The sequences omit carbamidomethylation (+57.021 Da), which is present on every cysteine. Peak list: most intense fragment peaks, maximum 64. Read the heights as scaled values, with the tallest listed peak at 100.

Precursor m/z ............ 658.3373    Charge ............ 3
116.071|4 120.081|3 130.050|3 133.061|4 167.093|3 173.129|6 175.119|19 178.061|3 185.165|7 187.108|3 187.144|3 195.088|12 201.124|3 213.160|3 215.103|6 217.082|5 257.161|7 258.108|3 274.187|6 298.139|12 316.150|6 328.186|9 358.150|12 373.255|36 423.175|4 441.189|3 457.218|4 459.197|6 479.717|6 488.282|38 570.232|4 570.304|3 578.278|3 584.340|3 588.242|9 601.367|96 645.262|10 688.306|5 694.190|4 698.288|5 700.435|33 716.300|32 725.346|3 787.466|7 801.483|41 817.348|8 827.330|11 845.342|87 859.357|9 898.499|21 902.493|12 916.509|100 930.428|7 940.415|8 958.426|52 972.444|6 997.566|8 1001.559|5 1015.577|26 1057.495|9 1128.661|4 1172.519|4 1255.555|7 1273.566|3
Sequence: GHYTEGAELVESVLDVVR 85%; or GHYTEGAELVESVIDVVR 15%
Mass alone cannot separate the I and L versions.
Elemental formula: C86H137N23O30
Calculated monoisotopic mass: 1971.9902 Da
Bond coverage: 16 of 17
Order not fixed by the main ion series: G1-H2
Matched peaks for the first candidate: a2 167.09; y1 175.12; int(LV-CO) 185.17; int(SV) 187.11; b2 195.09; int(LV) 213.16; int(DV) 215.10; int(ES) 217.08; y2-NH3 257.16; int(EGA) 258.11; y2 274.19; int(VES-H2O) 298.14; int(VES) 316.15; int(VLD) 328.19; b3 358.15; y3 373.26; b8++ 423.18; b4-H2O 441.19; b4 459.20; b9++ 479.72; y4 488.28; b5-H2O 570.23; y5-NH3 584.34; b5 588.24; y5 601.37; b6 645.26; a7 688.31; b7-H2O 698.29; y6 700.44; b7 716.30; y7 787.47; a8 817.35; b8-H2O 827.33; b8 845.34; y8-H2O 898.50; y8 916.51; a9 930.43; b9-H2O 940.42; b9 958.43; y9-H2O 997.57; y9 1015.58; b10 1057.50; y10 1128.66; b12-H2O 1255.56; b12 1273.57

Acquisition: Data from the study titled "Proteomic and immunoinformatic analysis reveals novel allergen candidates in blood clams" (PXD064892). Peptides were generated by digestion with trypsin. Source instrument: Orbitrap Exploris 240.